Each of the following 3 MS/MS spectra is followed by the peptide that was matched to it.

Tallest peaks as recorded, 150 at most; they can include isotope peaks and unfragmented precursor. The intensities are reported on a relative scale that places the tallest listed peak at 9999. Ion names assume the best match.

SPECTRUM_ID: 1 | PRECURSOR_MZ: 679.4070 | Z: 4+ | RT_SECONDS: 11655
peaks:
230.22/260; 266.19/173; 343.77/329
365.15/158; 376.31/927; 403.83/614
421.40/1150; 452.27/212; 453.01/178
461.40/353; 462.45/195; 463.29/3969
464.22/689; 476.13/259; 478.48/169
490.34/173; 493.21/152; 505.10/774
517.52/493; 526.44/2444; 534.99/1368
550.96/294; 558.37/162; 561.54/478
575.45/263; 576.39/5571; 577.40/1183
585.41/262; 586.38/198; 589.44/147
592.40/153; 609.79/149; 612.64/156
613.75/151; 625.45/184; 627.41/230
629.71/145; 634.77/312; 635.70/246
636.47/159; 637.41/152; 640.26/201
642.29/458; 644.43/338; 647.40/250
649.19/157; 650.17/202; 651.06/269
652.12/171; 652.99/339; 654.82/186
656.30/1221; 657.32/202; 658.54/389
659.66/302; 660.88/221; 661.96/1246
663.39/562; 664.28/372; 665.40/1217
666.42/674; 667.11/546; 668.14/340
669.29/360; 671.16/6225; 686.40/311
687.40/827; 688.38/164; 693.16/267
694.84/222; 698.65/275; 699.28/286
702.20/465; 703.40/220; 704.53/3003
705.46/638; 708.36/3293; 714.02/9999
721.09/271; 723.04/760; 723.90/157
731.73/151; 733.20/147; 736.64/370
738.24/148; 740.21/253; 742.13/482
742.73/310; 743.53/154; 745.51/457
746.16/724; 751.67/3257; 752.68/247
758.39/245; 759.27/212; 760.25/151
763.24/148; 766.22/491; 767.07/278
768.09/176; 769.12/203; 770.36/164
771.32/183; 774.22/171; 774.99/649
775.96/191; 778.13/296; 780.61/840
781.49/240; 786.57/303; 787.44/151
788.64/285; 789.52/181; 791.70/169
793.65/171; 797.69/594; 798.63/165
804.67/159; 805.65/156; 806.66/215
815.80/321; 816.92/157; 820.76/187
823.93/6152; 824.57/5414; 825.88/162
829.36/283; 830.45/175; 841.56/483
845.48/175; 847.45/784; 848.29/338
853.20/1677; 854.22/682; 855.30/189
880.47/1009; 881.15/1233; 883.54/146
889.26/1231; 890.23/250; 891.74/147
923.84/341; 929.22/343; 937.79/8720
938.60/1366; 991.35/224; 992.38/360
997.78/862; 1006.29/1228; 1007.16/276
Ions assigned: 376.31 (y1), 421.40 (y5++), 463.29 (y2), 464.22 (y2 13C), 534.99 (y7++), 576.39 (y3), 577.40 (y3 13C), 585.41 (b4), 671.16 (b17+++), 687.40 (y4-NH3), 688.38 (y4-NH3 13C), 704.53 (y4), 705.46 (y4 13C), 714.02 (b18+++ or b12-H2O++), 751.67 (b19+++), 780.61 (b20+++ or y20-H2O+++), 823.93 (b14++), 841.56 (y5), 880.47 (b15++), 937.79 (b16++), 1006.29 (b17++)
Interpretation: (+229.16)-QGGLGPIRIPLLSDLNHQISK(+229.16) - 99%
PTMs: a TMT 6/10/11-plex tag on the N-terminus and a TMT 6/10/11-plex tag on K21; Chemical formula: C116[13C]8H210N32[15N]2O33; Precursor error: -0.7 ppm

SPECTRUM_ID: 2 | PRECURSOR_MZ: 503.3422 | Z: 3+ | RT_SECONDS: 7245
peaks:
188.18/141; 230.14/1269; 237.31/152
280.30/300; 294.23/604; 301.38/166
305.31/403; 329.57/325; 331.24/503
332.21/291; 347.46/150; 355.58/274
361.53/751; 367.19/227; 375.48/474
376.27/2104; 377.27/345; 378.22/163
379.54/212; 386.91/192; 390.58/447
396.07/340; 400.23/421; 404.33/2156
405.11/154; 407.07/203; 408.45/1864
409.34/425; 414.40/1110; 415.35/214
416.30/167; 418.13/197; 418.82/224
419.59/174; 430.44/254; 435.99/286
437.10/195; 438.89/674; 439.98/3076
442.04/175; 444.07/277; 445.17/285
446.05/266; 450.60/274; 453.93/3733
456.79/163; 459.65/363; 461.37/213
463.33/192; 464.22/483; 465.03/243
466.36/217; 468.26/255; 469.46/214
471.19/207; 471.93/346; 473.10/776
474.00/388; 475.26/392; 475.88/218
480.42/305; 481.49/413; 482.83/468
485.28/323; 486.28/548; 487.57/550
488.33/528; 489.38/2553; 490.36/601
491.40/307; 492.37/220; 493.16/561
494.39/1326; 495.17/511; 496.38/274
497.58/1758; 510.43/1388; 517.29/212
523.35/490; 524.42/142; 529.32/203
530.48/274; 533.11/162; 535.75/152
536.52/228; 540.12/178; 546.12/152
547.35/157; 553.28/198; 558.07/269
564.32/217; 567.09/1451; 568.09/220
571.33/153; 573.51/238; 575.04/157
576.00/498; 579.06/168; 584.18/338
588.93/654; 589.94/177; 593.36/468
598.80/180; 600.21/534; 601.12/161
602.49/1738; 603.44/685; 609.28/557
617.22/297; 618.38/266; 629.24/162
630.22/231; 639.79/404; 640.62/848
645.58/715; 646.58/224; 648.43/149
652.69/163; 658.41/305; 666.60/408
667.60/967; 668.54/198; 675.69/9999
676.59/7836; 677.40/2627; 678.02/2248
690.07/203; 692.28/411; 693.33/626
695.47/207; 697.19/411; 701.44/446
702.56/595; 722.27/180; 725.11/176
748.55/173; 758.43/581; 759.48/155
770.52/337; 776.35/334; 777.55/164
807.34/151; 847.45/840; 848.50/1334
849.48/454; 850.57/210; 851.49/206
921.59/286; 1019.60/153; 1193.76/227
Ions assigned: 376.27 (y1), 377.27 (y1 13C), 404.33 (b3++), 453.93 (b4++), 489.38 (y2), 490.36 (y2 13C), 497.58 (p-H2O+++), 510.43 (b5++), 567.09 (b6++), 602.49 (y3), 603.44 (y3 13C), 701.44 (y4), 921.59 (y6)
Interpretation: (+229.16)-K(+229.16)YGVLLK(+229.16) - 98%
PTMs: a TMT 6/10/11-plex tag on the N-terminus, a TMT 6/10/11-plex tag on K1 and a TMT 6/10/11-plex tag on K7; Chemical formula: C64[13C]12H129N12[15N]3O15; Precursor error: -3.9 ppm

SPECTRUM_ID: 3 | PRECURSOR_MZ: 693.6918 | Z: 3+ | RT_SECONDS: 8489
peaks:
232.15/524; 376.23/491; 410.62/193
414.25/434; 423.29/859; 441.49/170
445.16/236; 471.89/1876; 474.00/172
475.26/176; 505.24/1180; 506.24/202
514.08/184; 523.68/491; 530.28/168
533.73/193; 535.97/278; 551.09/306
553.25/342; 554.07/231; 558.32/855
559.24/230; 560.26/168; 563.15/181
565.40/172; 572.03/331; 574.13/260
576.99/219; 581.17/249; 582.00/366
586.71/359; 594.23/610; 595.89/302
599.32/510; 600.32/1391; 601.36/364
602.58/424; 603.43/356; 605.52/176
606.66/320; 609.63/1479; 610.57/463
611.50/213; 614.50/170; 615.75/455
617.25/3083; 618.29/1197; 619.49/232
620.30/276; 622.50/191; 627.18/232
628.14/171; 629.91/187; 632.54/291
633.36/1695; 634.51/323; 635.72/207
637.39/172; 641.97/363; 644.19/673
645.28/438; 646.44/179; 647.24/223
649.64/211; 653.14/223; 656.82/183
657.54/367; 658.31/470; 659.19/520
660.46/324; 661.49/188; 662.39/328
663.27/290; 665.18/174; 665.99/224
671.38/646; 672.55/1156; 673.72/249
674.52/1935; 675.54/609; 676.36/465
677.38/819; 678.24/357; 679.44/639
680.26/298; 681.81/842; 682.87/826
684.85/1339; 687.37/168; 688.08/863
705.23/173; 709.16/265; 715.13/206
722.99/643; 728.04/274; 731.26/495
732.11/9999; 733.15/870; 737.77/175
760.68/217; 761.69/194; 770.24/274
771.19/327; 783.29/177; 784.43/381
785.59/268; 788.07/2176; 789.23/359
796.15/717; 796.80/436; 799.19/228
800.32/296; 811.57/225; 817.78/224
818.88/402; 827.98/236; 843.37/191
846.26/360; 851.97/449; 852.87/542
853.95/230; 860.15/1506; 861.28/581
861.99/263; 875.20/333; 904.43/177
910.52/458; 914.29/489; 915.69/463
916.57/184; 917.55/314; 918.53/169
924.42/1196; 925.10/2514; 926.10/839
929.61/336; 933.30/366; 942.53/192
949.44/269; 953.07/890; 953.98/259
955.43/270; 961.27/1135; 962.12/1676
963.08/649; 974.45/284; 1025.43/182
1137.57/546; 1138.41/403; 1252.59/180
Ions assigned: 232.15 (y2), 445.16 (b2), 471.89 (b6++), 558.32 (b3), 559.24 (b3 13C), 600.32 (y5-NH3), 601.36 (y5-NH3 13C), 609.63 (b8++), 617.25 (y5), 618.29 (y5 13C), 671.38 (b4), 674.52 (b9++), 688.08 (p-H2O+++), 732.11 (b10++ or y6), 860.15 (b12++), 924.42 (b13++ or b6-H2O), 953.07 (b14++), 974.45 (y8), 1137.57 (y9), 1138.41 (y9 13C)
Interpretation: (+229.16)-TNIIRDYLEDQQEGR - 99%
PTMs: a TMT 6/10/11-plex tag on the N-terminus; Chemical formula: C85[13C]4H144N25[15N]O31; Precursor error: -2.9 ppm

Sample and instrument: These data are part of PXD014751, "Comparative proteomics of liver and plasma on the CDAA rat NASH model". Derived from Rattus norvegicus. Sample details: strain: Han Wistar (RjHan:WI); time: 12 weeks on diet; diet: CDAA and CSAA animals mixed in one TMT plex. Protease: trypsin. The instrument was Orbitrap Fusion Lumos, and the fragmentation method was CID. Fragment tolerance: 0.5 m/z.